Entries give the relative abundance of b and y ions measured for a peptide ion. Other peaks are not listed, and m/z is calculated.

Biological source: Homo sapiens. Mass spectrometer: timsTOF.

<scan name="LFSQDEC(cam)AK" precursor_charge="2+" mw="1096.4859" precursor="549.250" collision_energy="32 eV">
<mz_values>261.160 378.181 476.250 507.223 622.250 750.309 837.341 984.409</mz_values>
<intensity_values>39 41 42 86 57 38 100 44</intensity_values>
<ann>"b2" "y3" "b4" "y4" "y5" "y6" "y7" "y8"</ann>
</scan>

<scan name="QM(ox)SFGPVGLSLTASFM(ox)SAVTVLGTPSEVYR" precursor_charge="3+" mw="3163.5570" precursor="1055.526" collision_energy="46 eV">
<mz_values>327.166 511.269 566.293 653.325 763.344 1021.531 1133.566 1478.785</mz_values>
<intensity_values>100 57 29 34 32 40 25 5</intensity_values>
<ann>"y5^2+" "y9^2+" "y4" "y5" "b7" "y9" "b11" "y14"</ann>
</scan>

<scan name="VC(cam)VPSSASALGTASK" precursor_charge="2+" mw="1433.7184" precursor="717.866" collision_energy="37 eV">
<mz_values>260.106 305.182 359.175 406.230 456.228 463.251 576.335 647.372 701.329 734.404 805.441 892.473 979.505 1076.558 1175.627</mz_values>
<intensity_values>70 57 45 78 54 44 100 49 7 53 7 26 48 77 59</intensity_values>
<ann>"b2" "y3" "b3" "y4" "b4" "y5" "y6" "y7" "b7" "y8" "y9" "y10" "y11" "y12" "y13"</ann>
</scan>

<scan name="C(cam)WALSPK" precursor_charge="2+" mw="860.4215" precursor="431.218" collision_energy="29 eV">
<mz_values>244.166 331.198 418.154 444.282 515.319 701.398</mz_values>
<intensity_values>65 61 74 100 54 63</intensity_values>
<ann>"y2" "y3" "b3" "y4" "y5" "y6"</ann>
</scan>

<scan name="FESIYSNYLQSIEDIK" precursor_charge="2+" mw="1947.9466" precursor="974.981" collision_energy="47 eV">
<mz_values>260.197 277.118 364.150 477.234 504.266 617.350 640.298 704.383 727.330 832.441 841.373 945.525 1004.436 1108.589 1117.520 1222.631 1245.579 1309.663</mz_values>
<intensity_values>89 100 52 63 100 41 67 30 47 34 40 30 34 18 37 49 29 23</intensity_values>
<ann>"y2" "b2" "b3" "b4" "y4" "y5" "b5" "y6" "b6" "y7" "b7" "y8" "b8" "y9" "b9" "y10" "b10" "y11"</ann>
</scan>

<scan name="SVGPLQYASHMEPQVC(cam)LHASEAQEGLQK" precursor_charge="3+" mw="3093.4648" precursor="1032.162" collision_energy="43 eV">
<mz_values>445.277 574.320 1060.527 1097.014 1197.586 1257.081 1300.599</mz_values>
<intensity_values>100 14 43 63 66 60 7</intensity_values>
<ann>"y4" "y5" "y10" "b20^2+" "y11" "y22^2+" "b12"</ann>
</scan>

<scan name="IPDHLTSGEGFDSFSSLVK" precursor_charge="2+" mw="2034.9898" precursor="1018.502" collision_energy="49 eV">
<mz_values>463.230 533.329 576.314 680.398 767.430 950.458</mz_values>
<intensity_values>100 73 35 53 83 43</intensity_values>
<ann>"b4" "y5" "b5" "y6" "y7" "b9"</ann>
</scan>